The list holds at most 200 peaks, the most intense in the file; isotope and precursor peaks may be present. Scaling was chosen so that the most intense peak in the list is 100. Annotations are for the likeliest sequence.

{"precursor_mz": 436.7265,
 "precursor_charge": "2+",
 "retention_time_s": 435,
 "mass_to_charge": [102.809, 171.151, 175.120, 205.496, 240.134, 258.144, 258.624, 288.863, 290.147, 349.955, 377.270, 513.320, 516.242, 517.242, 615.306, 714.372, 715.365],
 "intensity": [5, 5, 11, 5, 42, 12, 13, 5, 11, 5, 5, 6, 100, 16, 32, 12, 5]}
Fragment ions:
y1 175.120
b3-H2O 240.134
b3 258.144
y4++ 258.624
y2 290.147
y4 516.242
y4 isotope 517.242
y5 615.306
y6 714.372
Ranked matches:
- GTVVPEDR - high, 99%
Mods: none | Calculated monoisotopic mass: 871.4399 Da | Precursor error: -1.7 ppm | Protein: Phosphoserine aminotransferase (serC, A0A4P9CB50) | Protein's organism: Eubacterium maltosivorans | Observed mass: 871.438 Da

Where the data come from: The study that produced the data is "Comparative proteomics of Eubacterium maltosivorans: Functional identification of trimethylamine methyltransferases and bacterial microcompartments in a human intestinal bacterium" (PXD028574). The sample is from Eubacterium maltosivorans. Sample details: material: cells; medium: basal medium with 2.5 g/L peptone and 2.5 g/L yeast extract; treatment: choline; dose: 20 mM; time: late exponential phase. Digestion was done with trypsin. Instrument = Orbitrap Exploris 480; fragmentation = HCD.